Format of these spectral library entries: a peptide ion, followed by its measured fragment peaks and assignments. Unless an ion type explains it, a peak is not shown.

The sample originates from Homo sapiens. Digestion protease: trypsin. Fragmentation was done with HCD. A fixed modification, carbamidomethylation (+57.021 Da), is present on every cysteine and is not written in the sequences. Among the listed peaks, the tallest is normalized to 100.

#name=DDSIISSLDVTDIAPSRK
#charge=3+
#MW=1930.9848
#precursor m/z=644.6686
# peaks
147.113   18 "y1" | 173.129   67 "internal SI-CO"
201.123   53 "internal SI" | 203.067   33 "a2"
231.061   82 "b2" | 290.097   17 "a3"
300.083   100 "b3-H2O" | 316.150   29 "internal DSI"
318.093   70 "b3" | 403.182   44 "a4"
413.167   44 "b4-H2O" | 431.175   23 "b4"
487.300   68 "y4" | 558.335   62 "y5"
671.419   43 "y6" | 786.446   40 "y7"
887.494   83 "y8" | 986.570   27 "y9"
1101.585   45 "y10"
Estimated probability: 99%

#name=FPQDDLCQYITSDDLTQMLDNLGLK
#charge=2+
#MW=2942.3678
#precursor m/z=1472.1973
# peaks
120.081   21 "imm F" | 147.113   25 "y1"
226.118   45 "internal PQ" | 245.129   22 "b2"
289.096   29 "internal CQ" | 317.217   68 "y3"
341.145   76 "internal PQD" | 344.144   22 "internal DDL"
373.186   26 "b3" | 419.138   19 "internal TSDD"
430.301   40 "y4" | 456.171   100 "internal PQDD"
488.211   36 "b4" | 544.344   88 "y5"
569.255   46 "internal PQDDL" | 585.227   31 "b5-H2O"
603.240   57 "b5" | 659.371   77 "y6"
716.324   36 "b6" | 772.456   66 "y7"
876.352   28 "b7" | 903.495   49 "y8"
Estimated probability: 99%

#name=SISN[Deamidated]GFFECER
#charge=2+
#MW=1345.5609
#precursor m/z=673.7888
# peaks
120.080   11 "imm F" | 173.128   100 "a2"
175.119   11 "y1" | 201.123   19 "b2"
203.066   4 "internal SN[Deamidated]" | 260.087   4 "internal SN[Deamidated]G"
288.154   3 "b3" | 290.080   2 "internal EC"
304.161   3 "y2" | 447.165   3 "y3-NH3"
464.191   14 "y3" | 593.234   17 "y4"
740.302   33 "y5" | 887.370   14 "y6"
944.391   33 "y7" | 1042.389   3 "y8-NH3"
1059.418   21 "y8" | 1128.440   7 "y9-H2O"
1129.417   3 "y9-NH3" | 1146.450   67 "y9"
Estimated probability: 99%

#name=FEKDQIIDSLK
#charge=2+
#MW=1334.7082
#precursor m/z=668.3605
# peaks
102.055   19 "imm E" | 120.081   51 "imm F"
129.102   100 "y1-H2O" | 130.086   24 "y1-NH3"
147.113   43 "y1" | 201.123   20 "internal SL"
249.123   55 "a2" | 277.118   24 "b2"
347.229   25 "y3" | 462.256   19 "y4"
520.240   16 "b4" | 530.306   75 "y9^2"
575.339   24 "y5" | 585.820   13 "y10-H2O^2"
594.826   19 "y10^2" | 659.852   18 "p-NH3^2"
688.422   18 "y6" | 816.479   19 "y7"
931.510   44 "y8" | 1059.604   21 "y9"
Estimated probability: 99%